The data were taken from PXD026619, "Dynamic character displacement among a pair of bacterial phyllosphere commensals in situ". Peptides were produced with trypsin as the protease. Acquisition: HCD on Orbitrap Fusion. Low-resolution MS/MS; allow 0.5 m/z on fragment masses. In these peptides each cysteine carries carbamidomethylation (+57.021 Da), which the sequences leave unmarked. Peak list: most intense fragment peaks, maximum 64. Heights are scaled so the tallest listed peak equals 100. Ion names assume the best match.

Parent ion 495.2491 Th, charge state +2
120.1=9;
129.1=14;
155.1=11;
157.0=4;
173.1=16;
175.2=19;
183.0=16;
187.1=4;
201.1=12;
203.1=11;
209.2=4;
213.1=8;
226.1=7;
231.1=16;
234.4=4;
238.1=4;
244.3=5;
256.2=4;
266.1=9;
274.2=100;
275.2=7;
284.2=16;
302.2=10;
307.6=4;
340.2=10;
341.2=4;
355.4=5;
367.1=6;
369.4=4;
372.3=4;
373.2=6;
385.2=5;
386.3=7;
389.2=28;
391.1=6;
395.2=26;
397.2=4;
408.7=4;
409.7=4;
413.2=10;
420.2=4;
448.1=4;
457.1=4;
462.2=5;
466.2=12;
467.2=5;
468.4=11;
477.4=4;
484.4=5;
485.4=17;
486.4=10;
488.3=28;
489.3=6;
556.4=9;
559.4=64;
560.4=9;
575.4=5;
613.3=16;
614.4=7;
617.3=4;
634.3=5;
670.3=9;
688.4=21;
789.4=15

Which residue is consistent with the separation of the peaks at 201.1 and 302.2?
The gap equals 101.1 and corresponds to threonine (T), which has a residue mass of 101.0.

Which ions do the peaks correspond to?
| m/z | ion |
|---|---|
| 274.2 | a3 or y2 |
| 559.4 | y5 |
| 389.2 | y3 |
| 488.3 | y4 |
| 395.2 | y7++ |
| 688.4 | y6 |
| 175.2 | y1 |
| 183.0 | b2-H2O |
| 173.1 | a2 |
| 284.2 | b3-H2O |
| 789.4 | y7 |
| 201.1 | b2 |
| 302.2 | b3 |
| 413.2 | b4-H2O |
| 560.4 | y5 isotope |
| 489.3 | y4 isotope |
| 372.3 | y3-NH3 |
| 256.2 | y2-H2O |

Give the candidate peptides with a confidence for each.
1) EATEAVDVR, almost certain

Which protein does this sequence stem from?
ABC transporter ATP-binding protein (N4G62_02725, A0ABU5LMH8, Sphingomonas sanguinis), residues 76 to 84.